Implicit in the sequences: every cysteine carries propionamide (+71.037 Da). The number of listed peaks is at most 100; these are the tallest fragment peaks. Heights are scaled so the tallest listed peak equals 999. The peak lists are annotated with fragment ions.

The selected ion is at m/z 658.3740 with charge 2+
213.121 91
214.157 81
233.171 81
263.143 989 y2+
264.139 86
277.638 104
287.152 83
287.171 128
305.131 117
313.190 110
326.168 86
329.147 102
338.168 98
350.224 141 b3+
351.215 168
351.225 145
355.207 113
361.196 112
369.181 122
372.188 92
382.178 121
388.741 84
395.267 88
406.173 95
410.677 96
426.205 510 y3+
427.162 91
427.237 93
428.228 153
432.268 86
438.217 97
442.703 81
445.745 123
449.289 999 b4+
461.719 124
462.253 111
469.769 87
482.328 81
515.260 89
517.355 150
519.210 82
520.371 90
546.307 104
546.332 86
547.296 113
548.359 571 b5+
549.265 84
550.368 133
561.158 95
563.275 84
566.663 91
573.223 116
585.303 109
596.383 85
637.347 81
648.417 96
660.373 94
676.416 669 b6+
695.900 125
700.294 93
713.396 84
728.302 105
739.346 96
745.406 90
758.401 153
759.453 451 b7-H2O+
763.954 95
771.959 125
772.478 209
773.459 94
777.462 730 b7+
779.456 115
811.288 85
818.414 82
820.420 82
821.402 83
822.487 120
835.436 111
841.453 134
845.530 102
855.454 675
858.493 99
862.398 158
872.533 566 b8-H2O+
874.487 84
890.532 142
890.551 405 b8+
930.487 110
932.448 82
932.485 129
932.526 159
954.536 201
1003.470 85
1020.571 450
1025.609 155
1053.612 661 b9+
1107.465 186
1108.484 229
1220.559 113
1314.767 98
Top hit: VLHVVQTLYPF, secure, 99%
Modified residues: none | Matched intensity: 39% | Bonds covered: 7 of 10 | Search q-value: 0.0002 | Protein match: Cytoplasmic protein NCK2 (NCK2, O43639) | Protein's organism: Homo sapiens | Observed mass: 1314.733 Da | Termini: one end was not made by the enzyme | Order taken from the database: V1-H3, P10-F11

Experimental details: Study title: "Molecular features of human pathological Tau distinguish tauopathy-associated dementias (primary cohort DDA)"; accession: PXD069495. The sample was taken from Homo sapiens. Conditions of this sample: material: cerebral cortex; clinical group: chronic traumatic encephalopathy; extract: sarkosyl-insoluble fraction. The enzyme used for digestion was trypsin. The measurements were made on timsTOF Pro.